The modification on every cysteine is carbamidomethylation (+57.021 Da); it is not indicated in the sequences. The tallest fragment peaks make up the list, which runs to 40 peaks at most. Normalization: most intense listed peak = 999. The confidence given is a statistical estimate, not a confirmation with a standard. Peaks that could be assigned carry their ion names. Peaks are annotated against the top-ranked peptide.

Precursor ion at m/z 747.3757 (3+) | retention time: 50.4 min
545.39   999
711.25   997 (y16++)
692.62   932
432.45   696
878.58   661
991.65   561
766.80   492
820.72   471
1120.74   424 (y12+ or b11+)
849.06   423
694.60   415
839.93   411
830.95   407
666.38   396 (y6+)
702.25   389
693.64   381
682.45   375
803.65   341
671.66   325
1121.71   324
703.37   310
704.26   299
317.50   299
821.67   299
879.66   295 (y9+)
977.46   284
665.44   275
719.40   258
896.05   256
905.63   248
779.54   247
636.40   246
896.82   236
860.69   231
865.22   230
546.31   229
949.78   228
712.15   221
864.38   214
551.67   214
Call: ESYDVLIVGSGPSGAAAAVYSAR (about even)

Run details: Peptides were produced with trypsin as the protease. These are CID spectra acquired on LTQ Orbitrap Elite. MS2 resolution: low (0.5 m/z tolerance).